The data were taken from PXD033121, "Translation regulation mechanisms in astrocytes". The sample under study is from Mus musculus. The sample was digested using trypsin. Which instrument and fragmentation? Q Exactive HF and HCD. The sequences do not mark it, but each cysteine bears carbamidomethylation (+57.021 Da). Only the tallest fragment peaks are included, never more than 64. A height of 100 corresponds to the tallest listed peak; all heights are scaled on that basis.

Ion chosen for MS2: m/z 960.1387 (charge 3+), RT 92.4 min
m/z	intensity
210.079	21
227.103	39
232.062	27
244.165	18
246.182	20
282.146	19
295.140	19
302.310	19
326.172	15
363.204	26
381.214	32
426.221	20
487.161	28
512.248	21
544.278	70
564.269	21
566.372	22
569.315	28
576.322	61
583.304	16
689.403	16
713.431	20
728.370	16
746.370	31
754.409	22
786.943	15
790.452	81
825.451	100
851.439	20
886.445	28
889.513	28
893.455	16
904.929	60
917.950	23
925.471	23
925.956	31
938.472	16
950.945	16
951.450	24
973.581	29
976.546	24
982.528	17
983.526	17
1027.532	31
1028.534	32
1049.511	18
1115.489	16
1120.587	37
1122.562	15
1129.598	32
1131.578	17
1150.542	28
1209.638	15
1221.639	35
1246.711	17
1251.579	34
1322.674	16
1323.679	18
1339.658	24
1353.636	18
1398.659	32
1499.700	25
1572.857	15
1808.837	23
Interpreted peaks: -
Putative peptide: unknown
Precursor neutral mass: 2877.394 Da